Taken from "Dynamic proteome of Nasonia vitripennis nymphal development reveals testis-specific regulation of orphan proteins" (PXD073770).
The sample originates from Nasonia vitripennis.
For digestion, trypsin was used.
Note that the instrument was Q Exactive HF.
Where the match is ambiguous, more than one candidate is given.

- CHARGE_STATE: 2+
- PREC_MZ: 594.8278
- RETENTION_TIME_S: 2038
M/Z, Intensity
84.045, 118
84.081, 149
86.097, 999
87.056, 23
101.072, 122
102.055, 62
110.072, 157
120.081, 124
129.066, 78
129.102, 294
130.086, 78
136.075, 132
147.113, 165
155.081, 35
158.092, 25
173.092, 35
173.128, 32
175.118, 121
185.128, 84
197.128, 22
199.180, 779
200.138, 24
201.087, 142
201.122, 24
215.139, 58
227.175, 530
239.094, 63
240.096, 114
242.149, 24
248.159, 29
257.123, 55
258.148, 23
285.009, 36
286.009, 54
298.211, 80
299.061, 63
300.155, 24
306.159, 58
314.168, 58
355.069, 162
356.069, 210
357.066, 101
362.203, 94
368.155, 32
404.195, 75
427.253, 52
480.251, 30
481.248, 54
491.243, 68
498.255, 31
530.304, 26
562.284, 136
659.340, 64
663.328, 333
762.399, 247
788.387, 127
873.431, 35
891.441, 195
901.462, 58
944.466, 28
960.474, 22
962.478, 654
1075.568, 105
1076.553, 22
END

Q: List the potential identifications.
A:
- ILAEVTAENTK - confident

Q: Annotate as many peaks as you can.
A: 147.113 y1, 248.159 y2, 362.203 y3, 491.243 y4, 562.284 y5, 663.328 y6, 762.399 y7, 891.441 y8, 962.478 y9, 1075.568 y10, 227.175 b2, 298.211 b3, 427.253 b4, 129.102 y1-H2O, 130.086 y1-NH3, 873.431 y8-H2O, 944.466 y9-H2O, 199.180 a2, 155.081 int. TA-H2O, 173.092 int. TA, 173.128 int. VT-CO, 185.128 int. LA, 201.087 int. AE, 201.122 int. VT, 300.155 int. AEV, 314.168 int. LAE, 84.045 E-H2O immonium, 84.081 K-NH3 immonium, 86.097 L/I immonium, 87.056 N immonium, 102.055 E immonium

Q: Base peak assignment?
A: It is L/I immonium at m/z 86.097: the immonium ion of leucine or isoleucine.

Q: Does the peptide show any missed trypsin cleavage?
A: There are none.

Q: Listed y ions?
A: y1, y2, y3, y4, y5, y6, y7, y8, y9 and y10.

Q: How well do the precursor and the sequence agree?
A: Theory gives m/z 594.8272; the error is then +1.1 ppm.